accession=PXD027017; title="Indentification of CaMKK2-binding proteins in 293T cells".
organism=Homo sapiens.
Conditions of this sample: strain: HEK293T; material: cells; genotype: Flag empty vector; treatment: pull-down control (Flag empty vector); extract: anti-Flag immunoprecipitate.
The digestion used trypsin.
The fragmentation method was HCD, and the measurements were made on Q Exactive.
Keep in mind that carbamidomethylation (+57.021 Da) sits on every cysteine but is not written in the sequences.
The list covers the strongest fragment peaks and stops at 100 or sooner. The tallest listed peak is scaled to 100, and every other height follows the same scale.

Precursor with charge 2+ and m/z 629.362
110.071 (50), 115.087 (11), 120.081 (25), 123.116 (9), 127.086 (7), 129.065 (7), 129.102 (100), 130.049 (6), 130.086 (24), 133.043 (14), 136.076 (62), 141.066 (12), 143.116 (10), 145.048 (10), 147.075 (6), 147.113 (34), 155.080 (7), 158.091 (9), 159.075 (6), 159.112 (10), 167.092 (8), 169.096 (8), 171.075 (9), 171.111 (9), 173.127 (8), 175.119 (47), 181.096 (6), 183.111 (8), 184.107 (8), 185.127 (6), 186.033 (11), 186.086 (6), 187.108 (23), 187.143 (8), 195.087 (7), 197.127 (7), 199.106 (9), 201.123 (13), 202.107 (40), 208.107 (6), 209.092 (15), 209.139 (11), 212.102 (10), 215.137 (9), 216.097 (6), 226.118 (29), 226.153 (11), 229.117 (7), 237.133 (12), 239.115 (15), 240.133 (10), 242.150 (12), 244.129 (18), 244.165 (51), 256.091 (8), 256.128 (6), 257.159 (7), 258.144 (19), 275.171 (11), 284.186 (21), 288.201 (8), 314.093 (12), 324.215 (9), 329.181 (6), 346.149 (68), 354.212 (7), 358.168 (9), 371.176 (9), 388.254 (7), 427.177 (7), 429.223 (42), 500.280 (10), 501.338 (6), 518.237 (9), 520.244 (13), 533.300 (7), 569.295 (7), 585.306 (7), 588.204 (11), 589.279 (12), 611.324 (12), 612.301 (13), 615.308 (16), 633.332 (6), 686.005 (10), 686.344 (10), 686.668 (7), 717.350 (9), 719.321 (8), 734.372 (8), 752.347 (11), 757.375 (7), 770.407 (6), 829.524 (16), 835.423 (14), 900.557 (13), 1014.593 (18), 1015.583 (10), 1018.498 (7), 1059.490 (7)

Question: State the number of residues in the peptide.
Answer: 11 amino acid residues.

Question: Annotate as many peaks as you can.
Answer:
147.113: y1
275.171: y2
388.254: y3
501.338: y4
829.524: y7
900.557: y8
1014.593: y9
244.129: b2
358.168: b3
757.375: b7
129.102: y1-H2O
130.086: y1-NH3
257.159: y2-H2O
258.144: y2-NH3
226.118: b2-H2O
611.324: b6-H2O
612.301: b6-NH3

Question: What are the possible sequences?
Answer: DKNASLQLLQK [99%]